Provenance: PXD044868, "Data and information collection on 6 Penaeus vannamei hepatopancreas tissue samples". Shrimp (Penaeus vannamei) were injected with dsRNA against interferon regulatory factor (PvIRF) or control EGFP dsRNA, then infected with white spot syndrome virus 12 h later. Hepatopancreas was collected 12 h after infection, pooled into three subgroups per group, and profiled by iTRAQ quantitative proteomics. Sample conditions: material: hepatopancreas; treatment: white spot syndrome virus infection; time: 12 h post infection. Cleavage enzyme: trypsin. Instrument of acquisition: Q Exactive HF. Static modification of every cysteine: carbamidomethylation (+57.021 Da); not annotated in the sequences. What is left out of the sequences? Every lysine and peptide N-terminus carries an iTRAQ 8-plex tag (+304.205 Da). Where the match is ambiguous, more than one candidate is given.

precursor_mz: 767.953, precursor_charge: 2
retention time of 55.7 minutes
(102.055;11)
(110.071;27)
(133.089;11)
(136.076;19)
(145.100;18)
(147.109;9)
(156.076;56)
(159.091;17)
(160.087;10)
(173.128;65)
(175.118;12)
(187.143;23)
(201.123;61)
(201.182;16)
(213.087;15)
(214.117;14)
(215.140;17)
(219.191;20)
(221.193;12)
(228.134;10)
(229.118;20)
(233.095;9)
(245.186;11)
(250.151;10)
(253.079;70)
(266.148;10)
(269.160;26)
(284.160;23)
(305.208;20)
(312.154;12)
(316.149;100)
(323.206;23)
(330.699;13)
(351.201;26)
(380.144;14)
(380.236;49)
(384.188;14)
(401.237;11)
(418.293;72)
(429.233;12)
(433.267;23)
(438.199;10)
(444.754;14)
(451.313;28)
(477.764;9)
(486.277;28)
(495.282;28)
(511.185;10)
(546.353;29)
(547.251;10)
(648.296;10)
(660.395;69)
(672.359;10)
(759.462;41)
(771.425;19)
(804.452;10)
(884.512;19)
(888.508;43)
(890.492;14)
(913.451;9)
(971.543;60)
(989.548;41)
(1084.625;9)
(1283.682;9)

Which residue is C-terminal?
L/I = leucine or isoleucine.

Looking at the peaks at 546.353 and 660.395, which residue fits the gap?
gap=114.042; residue=asparagine (N); residue mass=114.043

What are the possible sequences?
1. GAINVETISTIL, 0.99

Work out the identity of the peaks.
ion	m/z
b4	660.395
b7-18	971.543
b6	888.508
b7	989.548
b5	759.462
b3	546.353
b2	433.267
y2	245.186
Imm-E	102.055
b8-18	1084.625

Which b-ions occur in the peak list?
b2, b3, b4, b5, b6 and b7.